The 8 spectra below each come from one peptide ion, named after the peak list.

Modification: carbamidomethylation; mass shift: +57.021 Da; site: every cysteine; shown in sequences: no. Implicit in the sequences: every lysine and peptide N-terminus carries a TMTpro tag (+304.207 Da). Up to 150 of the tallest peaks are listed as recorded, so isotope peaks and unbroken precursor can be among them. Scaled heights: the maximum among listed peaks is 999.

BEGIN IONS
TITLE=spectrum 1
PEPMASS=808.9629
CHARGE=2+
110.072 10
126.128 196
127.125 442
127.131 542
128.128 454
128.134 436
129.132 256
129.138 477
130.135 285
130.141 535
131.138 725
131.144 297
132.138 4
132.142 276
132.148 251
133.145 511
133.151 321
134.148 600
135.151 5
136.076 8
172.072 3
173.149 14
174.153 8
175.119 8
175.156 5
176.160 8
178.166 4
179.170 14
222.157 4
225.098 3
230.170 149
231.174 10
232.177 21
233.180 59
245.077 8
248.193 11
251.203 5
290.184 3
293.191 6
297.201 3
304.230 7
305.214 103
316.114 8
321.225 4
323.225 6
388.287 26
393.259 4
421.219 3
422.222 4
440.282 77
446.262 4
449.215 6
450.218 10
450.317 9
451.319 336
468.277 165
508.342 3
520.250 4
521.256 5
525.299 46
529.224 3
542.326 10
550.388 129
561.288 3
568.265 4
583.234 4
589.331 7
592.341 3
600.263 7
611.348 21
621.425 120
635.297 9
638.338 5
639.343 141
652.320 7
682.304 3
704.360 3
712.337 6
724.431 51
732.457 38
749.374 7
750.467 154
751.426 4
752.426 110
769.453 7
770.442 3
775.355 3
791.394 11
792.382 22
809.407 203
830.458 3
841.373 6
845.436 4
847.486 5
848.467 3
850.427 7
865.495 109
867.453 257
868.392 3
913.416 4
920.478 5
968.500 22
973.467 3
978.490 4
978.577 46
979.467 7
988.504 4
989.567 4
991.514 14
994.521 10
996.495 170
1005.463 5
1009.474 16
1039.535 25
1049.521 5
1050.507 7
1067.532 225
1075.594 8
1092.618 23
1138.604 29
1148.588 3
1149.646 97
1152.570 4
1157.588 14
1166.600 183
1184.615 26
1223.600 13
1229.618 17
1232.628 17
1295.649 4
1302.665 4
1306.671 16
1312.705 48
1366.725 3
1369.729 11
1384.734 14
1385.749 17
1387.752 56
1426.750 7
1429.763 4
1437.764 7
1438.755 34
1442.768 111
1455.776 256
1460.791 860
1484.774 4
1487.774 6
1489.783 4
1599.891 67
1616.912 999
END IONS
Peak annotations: y1 451.319 | y2 550.388 | y3 621.425 | y4 750.467 | y5 865.495 | y6 978.577 | y7 1092.618 | y8 1149.646 | b1 468.277 | b2 525.299 | b3 639.343 | b4 752.426 | b5 867.453 | b6 996.495 | b7 1067.532 | b8 1166.600 | y4-H2O 732.457 | y5-H2O 847.486 | y5-NH3 848.467 | y7-NH3 1075.594 | b5-NH3 850.427 | b6-H2O 978.490 | b6-NH3 979.467 | b7-H2O 1049.521 | b7-NH3 1050.507 | b8-H2O 1148.588 | a1 440.282 | a3 611.348 | a4 724.431 | a6 968.500 | a7 1039.535 | a8 1138.604 | prec 1616.912 | int(GN) 172.072 | int(DE) 245.077 | int(DEA) 316.114 | imm(Y) 136.076 | tag ion 305.214 | reporter 126.128 | reporter 127.125 | reporter 127.131 | reporter 128.128 | reporter 128.134 | reporter 129.132 | reporter 129.138 | reporter 130.135 | reporter 130.141 | reporter 131.138 | reporter 131.144 | reporter 132.138 | reporter 132.142 | reporter 132.148 | reporter 133.145 | reporter 133.151 | reporter 134.148 | reporter 135.151
Match: YGNIDEAVK (0.99)
Formula: C60[13C]14H119N13[15N]4O22 | Calculated monoisotopic mass: 1615.9067 Da

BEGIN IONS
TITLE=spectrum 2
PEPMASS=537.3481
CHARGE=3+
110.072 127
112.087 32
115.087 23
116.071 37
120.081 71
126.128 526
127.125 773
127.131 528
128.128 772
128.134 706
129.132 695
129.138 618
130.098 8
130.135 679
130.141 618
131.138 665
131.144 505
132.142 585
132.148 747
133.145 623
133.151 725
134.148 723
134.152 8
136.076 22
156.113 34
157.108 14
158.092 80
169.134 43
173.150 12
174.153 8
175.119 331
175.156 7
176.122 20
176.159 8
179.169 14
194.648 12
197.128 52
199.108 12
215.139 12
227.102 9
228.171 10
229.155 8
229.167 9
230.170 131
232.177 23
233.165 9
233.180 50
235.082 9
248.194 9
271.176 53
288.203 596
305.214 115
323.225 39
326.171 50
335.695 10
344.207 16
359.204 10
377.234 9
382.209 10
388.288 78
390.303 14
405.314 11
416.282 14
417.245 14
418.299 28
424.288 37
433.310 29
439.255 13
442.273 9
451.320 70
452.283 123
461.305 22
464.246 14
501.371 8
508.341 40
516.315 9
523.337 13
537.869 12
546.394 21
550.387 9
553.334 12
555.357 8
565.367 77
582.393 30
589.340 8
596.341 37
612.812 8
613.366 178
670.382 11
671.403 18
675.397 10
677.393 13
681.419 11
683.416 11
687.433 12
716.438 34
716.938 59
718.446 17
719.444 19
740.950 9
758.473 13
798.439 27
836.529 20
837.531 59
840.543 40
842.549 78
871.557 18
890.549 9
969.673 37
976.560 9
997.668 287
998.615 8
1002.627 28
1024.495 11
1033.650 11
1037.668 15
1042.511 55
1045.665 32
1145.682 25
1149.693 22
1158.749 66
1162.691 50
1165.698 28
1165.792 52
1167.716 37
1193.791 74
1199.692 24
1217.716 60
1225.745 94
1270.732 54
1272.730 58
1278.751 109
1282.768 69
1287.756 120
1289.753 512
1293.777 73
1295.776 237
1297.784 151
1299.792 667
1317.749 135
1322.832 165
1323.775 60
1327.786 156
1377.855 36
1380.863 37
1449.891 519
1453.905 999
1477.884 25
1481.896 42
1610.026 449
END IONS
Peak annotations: y1 175.119 | y2 288.203 | y3 417.245 | y4 516.315 | y5 613.366 | y6 1045.665 | y6 2+ 523.337 | y7 1158.749 | b1 452.283 | b2 565.367 | b3 997.668 | b5 1193.791 | b6 1322.832 | y1-H2O 157.108 | y1-NH3 158.092 | y2-NH3 271.176 | y5-NH3 596.341 | a1 424.288 | a3 969.673 | a5 1165.792 | prec 1610.026 | int(PVE) 326.171 | int(PVEL) 439.255 | int(KPVE) 758.473 | imm(R-NH3) 112.087 | imm(F) 120.081 | tag ion 305.214 | reporter 126.128 | reporter 127.125 | reporter 127.131 | reporter 128.128 | reporter 128.134 | reporter 129.132 | reporter 129.138 | reporter 130.135 | reporter 130.141 | reporter 131.138 | reporter 131.144 | reporter 132.142 | reporter 132.148 | reporter 133.145 | reporter 133.151 | reporter 134.148 | reporter 134.152 | y1 M+1 176.122
Match: FLKPVELR (0.99)
Formula: C64[13C]14H130N14[15N]4O17 | Calculated monoisotopic mass: 1609.0212 Da

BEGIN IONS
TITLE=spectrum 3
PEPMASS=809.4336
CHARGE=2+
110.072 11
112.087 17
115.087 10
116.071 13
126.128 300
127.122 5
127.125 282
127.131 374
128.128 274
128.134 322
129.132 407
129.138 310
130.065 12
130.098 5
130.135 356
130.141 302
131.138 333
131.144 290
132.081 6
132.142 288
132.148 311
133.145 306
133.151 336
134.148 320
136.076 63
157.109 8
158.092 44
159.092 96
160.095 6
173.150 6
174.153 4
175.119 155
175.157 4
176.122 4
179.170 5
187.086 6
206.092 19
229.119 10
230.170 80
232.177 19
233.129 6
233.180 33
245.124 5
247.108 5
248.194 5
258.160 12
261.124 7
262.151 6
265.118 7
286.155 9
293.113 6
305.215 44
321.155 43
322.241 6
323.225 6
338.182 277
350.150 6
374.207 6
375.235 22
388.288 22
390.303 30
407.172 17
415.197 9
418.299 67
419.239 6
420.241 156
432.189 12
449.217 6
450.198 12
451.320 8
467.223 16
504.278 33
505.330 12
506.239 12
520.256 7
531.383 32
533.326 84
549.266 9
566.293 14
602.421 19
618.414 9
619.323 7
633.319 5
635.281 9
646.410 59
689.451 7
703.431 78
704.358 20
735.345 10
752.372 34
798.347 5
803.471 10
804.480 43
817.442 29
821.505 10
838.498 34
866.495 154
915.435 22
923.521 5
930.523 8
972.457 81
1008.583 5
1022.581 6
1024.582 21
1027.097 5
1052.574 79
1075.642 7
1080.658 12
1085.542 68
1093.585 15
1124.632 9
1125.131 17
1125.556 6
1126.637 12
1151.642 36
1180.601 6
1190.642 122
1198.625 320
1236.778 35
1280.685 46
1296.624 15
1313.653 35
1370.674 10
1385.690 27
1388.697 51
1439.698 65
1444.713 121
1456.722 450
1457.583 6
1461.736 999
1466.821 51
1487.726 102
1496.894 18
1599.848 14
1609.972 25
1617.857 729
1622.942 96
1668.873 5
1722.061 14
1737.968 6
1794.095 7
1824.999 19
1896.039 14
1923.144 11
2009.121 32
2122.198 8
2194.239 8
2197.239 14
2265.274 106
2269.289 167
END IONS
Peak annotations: y1 175.119 | y2 338.182 | y3 467.223 | y4 566.293 | y5 752.372 | y6 915.435 | y7 972.457 | y8 1085.542 | y9 1198.625 | b1 420.241 | b2 533.326 | b3 646.410 | b4 703.431 | b5 866.495 | b6 1052.574 | b7 1151.642 | b8 1280.685 | y1-H2O 157.109 | y1-NH3 158.092 | y2-NH3 321.155 | y3-H2O 449.217 | y3-NH3 450.198 | y4-NH3 549.266 | y5-NH3 735.345 | a2 505.330 | a3 618.414 | a5 838.498 | a6 1024.582 | prec 1617.857 | int(GYW) 407.172 | int(WVE) 415.197 | int(GYWV) 506.239 | int(IGYW) 520.256 | imm(R-NH3) 112.087 | imm(Y) 136.076 | imm(W) 159.092 | tag ion 305.215 | reporter 126.128 | reporter 127.122 | reporter 127.125 | reporter 127.131 | reporter 128.128 | reporter 128.134 | reporter 129.132 | reporter 129.138 | reporter 130.135 | reporter 130.141 | reporter 131.138 | reporter 131.144 | reporter 132.142 | reporter 132.148 | reporter 133.145 | reporter 133.151 | reporter 134.148 | imm(W) M+1 160.095 | y1 M+1 176.122
Match: DIIGYWVEYR (0.99)
Formula: C71[13C]7H113N15[15N]2O20 | Calculated monoisotopic mass: 1616.8523 Da

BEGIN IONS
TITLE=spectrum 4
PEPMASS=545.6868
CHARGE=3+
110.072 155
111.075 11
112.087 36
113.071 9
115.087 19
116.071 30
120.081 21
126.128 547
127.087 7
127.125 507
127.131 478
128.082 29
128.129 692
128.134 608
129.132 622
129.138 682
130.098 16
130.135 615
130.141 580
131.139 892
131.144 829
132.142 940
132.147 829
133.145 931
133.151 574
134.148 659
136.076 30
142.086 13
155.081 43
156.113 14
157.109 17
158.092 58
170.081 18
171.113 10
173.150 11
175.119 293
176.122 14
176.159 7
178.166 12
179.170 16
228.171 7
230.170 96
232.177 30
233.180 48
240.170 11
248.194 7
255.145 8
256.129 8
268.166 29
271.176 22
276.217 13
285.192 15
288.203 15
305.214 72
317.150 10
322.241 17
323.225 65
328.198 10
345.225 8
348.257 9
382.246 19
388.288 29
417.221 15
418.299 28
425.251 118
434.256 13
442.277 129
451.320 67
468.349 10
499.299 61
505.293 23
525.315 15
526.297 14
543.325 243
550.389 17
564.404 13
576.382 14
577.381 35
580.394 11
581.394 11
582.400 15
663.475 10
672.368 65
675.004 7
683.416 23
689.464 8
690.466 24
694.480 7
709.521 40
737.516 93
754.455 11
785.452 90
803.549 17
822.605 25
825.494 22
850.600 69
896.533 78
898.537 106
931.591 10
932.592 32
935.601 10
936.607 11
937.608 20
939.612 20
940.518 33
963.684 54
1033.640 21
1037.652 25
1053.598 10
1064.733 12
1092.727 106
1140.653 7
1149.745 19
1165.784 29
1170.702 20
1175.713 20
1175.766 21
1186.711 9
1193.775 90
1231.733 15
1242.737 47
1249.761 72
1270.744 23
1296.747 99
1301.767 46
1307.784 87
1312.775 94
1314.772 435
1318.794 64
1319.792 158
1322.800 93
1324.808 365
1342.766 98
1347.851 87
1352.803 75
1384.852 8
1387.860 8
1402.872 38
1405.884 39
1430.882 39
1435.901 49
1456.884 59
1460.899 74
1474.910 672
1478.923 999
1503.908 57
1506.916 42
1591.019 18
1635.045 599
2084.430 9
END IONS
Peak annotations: y1 175.119 | y2 288.203 | y3 345.225 | y4 442.277 | y5 543.325 | y6 672.368 | y7 785.452 | y8 898.537 | b1 737.516 | b2 850.600 | b3 963.684 | b4 1092.727 | b5 1193.775 | b7 1347.851 | y1-H2O 157.109 | y1-NH3 158.092 | y2-NH3 271.176 | y3-NH3 328.198 | y4-NH3 425.251 | y5-H2O 525.315 | y5-NH3 526.297 | b5-H2O 1175.766 | a1 709.521 | a2 822.605 | a4 1064.733 | a5 1165.784 | prec 1635.045 | int(TPG) 256.129 | int(PGL) 268.166 | imm(R-NH3) 112.087 | tag ion 305.214 | reporter 126.128 | reporter 127.125 | reporter 127.131 | reporter 128.129 | reporter 128.134 | reporter 129.132 | reporter 129.138 | reporter 130.135 | reporter 130.141 | reporter 131.139 | reporter 131.144 | reporter 132.142 | reporter 132.147 | reporter 133.145 | reporter 133.151 | reporter 134.148 | y1 M+1 176.122
Match: KIIETPGLR (0.99)
Formula: C62[13C]14H133N15[15N]4O19 | Calculated monoisotopic mass: 1634.0376 Da

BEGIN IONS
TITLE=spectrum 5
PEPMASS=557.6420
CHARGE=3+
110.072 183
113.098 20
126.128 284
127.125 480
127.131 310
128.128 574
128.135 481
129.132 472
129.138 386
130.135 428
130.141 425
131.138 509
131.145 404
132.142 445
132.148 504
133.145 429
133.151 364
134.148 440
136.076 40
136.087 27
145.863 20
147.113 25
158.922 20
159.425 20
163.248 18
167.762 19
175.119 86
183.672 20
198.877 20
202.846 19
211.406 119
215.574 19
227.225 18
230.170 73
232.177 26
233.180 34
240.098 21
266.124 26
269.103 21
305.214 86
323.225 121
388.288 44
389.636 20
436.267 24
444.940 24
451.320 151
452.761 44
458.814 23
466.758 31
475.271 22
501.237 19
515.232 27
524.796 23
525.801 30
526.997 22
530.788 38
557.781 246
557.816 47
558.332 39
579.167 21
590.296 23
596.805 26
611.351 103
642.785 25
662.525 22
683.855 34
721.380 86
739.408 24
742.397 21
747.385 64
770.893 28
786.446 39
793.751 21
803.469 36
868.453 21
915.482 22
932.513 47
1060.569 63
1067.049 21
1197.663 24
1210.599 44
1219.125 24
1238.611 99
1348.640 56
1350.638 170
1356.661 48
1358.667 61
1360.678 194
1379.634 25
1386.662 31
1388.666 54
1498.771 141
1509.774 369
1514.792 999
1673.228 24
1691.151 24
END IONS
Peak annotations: y1 451.320 | y2 611.351 | y3 739.408 | y4 868.453 | y8 1210.599 | b5 803.469 | b6 932.513 | b6 2+ 466.758 | b7 1060.569 | b7 2+ 530.788 | y8-H2O 2+ 596.805 | b5-NH3 786.446 | b6-NH3 915.482 | tag ion 305.214 | reporter 126.128 | reporter 127.125 | reporter 127.131 | reporter 128.128 | reporter 128.135 | reporter 129.132 | reporter 129.138 | reporter 130.135 | reporter 130.141 | reporter 131.138 | reporter 131.145 | reporter 132.142 | reporter 132.148 | reporter 133.145 | reporter 133.151 | reporter 134.148
Match: RGGVEEQCK (0.90)
Formula: C57[13C]14H121N17[15N]4O22S | Calculated monoisotopic mass: 1669.9067 Da

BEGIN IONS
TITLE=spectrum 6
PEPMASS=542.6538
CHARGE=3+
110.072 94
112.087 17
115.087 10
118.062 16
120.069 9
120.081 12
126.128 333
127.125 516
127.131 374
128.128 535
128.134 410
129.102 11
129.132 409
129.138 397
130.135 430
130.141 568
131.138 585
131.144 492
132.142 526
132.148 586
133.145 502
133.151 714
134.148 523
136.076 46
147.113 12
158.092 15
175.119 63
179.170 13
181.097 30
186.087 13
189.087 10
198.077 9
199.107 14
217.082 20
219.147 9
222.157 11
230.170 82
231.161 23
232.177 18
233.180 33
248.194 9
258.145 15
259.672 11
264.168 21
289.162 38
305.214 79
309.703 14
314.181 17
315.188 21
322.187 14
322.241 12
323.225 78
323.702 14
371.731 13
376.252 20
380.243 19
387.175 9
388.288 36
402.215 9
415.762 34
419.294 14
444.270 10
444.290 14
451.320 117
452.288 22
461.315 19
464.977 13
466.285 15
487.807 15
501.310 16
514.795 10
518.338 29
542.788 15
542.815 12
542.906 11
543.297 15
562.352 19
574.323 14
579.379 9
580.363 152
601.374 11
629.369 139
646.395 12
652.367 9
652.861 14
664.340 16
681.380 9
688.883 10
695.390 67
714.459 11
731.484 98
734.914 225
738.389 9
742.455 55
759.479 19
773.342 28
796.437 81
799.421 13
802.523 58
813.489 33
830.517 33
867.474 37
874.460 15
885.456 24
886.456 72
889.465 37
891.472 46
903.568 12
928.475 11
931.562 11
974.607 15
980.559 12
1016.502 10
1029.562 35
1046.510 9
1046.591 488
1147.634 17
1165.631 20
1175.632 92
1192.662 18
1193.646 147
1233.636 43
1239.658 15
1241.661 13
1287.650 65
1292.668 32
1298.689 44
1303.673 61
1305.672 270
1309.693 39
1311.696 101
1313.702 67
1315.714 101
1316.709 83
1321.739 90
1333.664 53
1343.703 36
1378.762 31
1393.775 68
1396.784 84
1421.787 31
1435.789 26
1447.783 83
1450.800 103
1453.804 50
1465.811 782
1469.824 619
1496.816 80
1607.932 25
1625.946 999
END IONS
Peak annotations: y1 451.320 | y2 580.363 | y3 695.390 | y4 796.437 | y5 867.474 | y6 980.559 | y8 1165.631 | b1 461.315 | b1 2+ 231.161 | b2 518.338 | b2 2+ 259.672 | b3 646.395 | b3 2+ 323.702 | b4 759.479 | b4 2+ 380.243 | b5 830.517 | b5 2+ 415.762 | b6 931.562 | b6 2+ 466.285 | b7 1046.591 | b8 1175.632 | y2-H2O 562.352 | y8-H2O 1147.634 | y8-H2O 2+ 574.323 | b2-NH3 501.310 | b3-NH3 629.369 | b3-NH3 2+ 315.188 | b4-NH3 742.455 | b4-NH3 2+ 371.731 | b5-NH3 813.489 | b7-NH3 1029.562 | b7-H2O 2+ 514.795 | a4 731.484 | a5 802.523 | a6 903.568 | prec 1625.946 | imm(R-NH3) 112.087 | tag ion 305.214 | reporter 126.128 | reporter 127.125 | reporter 127.131 | reporter 128.128 | reporter 128.134 | reporter 129.132 | reporter 129.138 | reporter 130.135 | reporter 130.141 | reporter 131.138 | reporter 131.144 | reporter 132.142 | reporter 132.148 | reporter 133.145 | reporter 133.151 | reporter 134.148
Match: RGQLATDEK (0.99)
Formula: C57[13C]14H122N16[15N]4O22 | Calculated monoisotopic mass: 1624.9394 Da

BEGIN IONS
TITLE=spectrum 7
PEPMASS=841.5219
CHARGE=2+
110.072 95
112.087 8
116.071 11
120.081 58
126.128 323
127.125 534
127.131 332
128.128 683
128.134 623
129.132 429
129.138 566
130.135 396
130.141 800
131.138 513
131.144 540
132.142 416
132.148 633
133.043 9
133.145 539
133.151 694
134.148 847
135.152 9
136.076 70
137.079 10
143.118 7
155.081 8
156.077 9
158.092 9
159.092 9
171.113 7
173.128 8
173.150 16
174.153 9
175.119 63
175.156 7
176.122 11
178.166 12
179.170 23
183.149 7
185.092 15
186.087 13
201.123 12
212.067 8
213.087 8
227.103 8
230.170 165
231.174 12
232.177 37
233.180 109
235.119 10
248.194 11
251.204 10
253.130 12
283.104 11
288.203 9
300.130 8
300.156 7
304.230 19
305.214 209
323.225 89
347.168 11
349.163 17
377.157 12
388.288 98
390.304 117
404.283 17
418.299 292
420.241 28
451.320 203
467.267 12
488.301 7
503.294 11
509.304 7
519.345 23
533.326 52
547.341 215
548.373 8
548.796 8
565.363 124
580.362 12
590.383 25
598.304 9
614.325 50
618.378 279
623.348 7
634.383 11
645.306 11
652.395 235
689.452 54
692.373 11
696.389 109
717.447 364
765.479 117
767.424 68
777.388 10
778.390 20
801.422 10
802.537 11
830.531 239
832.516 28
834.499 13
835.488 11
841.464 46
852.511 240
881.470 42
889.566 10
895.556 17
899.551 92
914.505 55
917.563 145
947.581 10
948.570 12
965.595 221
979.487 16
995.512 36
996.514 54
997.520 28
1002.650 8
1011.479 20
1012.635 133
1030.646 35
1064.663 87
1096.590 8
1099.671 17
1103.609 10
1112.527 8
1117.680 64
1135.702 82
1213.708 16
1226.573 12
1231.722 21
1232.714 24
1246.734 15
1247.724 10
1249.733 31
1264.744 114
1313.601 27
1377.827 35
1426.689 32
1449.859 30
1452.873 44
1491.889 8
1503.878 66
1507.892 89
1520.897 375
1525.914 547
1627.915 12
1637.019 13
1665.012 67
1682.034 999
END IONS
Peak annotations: y1 451.320 | y2 565.363 | y3 652.395 | y4 765.479 | y5 852.511 | y6 965.595 | y7 1064.663 | y8 1135.702 | y9 1264.744 | b1 418.299 | b2 547.341 | b3 618.378 | b4 717.447 | b5 830.531 | b6 917.563 | b7 1030.646 | b8 1117.680 | b9 1231.722 | y3-H2O 634.383 | y5-H2O 834.499 | y5-NH3 835.488 | y6-H2O 947.581 | y6-NH3 948.570 | y9-H2O 1246.734 | b6-H2O 899.551 | b7-H2O 1012.635 | b8-H2O 1099.671 | b9-H2O 1213.708 | a1 390.304 | a2 519.345 | a3 590.383 | a4 689.452 | a5 802.537 | a6 889.566 | a7 1002.650 | prec-H2O 2+ 832.516 | prec 1682.034 | int(AV-CO) 143.118 | int(AV) 171.113 | int(LS-CO) 173.128 | int(LS) 201.123 | int(EAV) 300.156 | tag ion 305.214 | reporter 126.128 | reporter 127.125 | reporter 127.131 | reporter 128.128 | reporter 128.134 | reporter 129.132 | reporter 129.138 | reporter 130.135 | reporter 130.141 | reporter 131.138 | reporter 131.144 | reporter 132.142 | reporter 132.148 | reporter 133.145 | reporter 133.151 | reporter 134.148 | reporter 135.152
Match: IEAVLSLSNK (0.99)
Formula: C63[13C]14H134N14[15N]4O22 | Calculated monoisotopic mass: 1681.0271 Da

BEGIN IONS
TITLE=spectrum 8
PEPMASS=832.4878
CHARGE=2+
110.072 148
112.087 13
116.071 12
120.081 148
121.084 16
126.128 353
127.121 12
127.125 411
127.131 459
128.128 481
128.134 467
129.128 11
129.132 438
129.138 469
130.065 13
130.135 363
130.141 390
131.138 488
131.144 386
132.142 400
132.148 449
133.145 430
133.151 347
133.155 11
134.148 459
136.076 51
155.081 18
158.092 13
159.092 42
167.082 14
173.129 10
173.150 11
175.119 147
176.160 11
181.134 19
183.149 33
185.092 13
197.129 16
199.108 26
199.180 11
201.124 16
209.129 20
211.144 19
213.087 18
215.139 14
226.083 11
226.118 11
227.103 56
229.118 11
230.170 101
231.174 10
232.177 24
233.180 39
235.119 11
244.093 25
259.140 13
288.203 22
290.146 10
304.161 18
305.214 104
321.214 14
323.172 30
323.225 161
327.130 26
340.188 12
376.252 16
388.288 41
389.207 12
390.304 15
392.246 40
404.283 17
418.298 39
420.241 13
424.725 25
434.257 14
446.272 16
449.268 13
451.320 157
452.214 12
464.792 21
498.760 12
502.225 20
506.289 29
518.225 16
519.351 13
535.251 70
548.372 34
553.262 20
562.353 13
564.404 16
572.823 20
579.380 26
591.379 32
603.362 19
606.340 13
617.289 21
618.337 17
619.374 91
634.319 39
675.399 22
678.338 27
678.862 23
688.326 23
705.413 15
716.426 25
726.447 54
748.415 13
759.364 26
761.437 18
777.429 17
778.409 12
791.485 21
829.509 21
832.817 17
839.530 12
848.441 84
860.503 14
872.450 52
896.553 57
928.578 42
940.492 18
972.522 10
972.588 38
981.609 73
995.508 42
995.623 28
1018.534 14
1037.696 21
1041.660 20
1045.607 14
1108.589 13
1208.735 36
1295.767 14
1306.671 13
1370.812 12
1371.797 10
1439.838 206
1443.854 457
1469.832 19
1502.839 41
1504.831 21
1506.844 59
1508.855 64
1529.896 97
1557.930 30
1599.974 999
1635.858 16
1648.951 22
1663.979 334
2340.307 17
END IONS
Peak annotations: y1 175.119 | y9 1045.607 | b1 392.246 | b2 449.268 | b3 506.289 | b4 619.374 | b5 716.426 | b6 829.509 | b7 928.578 | b8 1041.660 | y1-NH3 158.092 | y2-NH3 259.140 | y9-CH4SO 981.609 | y12-CH4SO 1208.735 | b11-H2O 1370.812 | a4 591.379 | prec 1663.979 | imm(R-NH3) 112.087 | tag ion 305.214 | reporter 126.128 | reporter 127.121 | reporter 127.125 | reporter 127.131 | reporter 128.128 | reporter 128.134 | reporter 129.128 | reporter 129.132 | reporter 129.138 | reporter 130.135 | reporter 130.141 | reporter 131.138 | reporter 131.144 | reporter 132.142 | reporter 132.148 | reporter 133.145 | reporter 133.151 | reporter 133.155 | reporter 134.148
Match: SGGLPLVLSM[Oxidation]LTR (0.90)
Formula: C67[13C]7H131N17[15N]2O21S | Calculated monoisotopic mass: 1662.9663 Da

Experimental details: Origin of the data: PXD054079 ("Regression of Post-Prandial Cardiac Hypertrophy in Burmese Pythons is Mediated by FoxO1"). Source organism: Python bivittatus. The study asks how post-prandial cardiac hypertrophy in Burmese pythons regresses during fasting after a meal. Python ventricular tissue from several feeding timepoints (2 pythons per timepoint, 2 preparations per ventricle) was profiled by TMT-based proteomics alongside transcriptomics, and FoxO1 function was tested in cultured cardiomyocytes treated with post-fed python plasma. enzyme=trypsin. Acquisition instrument: Q Exactive HF-X. These are deconvoluted peaks, so an ion of higher charge, the precursor included, can appear at its 1+ m/z.